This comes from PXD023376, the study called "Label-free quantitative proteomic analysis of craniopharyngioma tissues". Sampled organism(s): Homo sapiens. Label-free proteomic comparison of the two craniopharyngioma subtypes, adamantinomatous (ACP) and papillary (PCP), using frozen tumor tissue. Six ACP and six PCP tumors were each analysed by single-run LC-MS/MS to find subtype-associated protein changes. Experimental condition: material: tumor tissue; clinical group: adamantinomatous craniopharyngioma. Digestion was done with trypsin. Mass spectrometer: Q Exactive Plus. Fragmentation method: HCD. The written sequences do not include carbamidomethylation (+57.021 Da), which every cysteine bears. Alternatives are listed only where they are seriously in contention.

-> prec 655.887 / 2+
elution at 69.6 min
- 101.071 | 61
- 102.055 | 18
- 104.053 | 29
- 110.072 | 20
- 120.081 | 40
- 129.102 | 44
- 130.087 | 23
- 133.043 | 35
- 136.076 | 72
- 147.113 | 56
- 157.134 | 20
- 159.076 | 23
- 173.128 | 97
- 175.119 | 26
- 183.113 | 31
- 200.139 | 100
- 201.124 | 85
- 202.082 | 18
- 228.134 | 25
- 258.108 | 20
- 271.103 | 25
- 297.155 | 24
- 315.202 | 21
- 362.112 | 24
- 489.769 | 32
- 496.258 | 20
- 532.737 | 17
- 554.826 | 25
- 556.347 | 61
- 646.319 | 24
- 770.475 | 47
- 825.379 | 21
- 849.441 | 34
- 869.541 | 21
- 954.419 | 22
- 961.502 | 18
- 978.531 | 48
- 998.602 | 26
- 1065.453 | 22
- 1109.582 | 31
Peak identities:
- 147.113: y1 +K
- 556.347: y5
- 770.475: y7 +LT
- 869.541: y8 +V
- 998.602: y9 +E
- 129.102: y1-H2O
- 130.087: y1-NH3
- 554.826: y10-H2O(2+)
- 157.134: a2
- 101.071: imm(Q)
- 102.055: imm(E)
Candidates, best first:
  LAQEVLTPAQIK 0.90
Formula: C59H103N15O18
Intensity explained: 29%
Source protein: LanC-like protein 3 (LANCL3, Q6ZV70)
Protein positions: 188-199
Order taken from the database: L1-Q3, L6-T7, P8-I11